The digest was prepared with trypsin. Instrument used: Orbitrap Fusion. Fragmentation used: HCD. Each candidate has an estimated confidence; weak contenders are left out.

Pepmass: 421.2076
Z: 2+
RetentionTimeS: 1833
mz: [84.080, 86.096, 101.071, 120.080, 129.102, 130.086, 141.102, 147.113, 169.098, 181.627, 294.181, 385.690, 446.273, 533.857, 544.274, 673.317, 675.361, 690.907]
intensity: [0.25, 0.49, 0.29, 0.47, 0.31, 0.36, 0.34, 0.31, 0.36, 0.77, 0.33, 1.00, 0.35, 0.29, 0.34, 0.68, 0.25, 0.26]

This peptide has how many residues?
A total of 7 residues.

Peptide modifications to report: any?
No, none to report.

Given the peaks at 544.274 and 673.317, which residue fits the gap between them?
It works out to 129.043, which fits glutamate (E) (residue mass 129.043).

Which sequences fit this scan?
APESYFK
Match probability: 0.99

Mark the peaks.
y1	147.113
y2	294.181
y4	544.274
y5	673.317
y6^2+	385.690
b2	169.098
y1-H2O	129.102
y1-NH3	130.086
a2	141.102
immonium K-NH3	84.080
immonium F	120.080

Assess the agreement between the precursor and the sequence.
The deviation from the calculated m/z of 421.2082 is -1.3 ppm.

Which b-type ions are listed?
b2.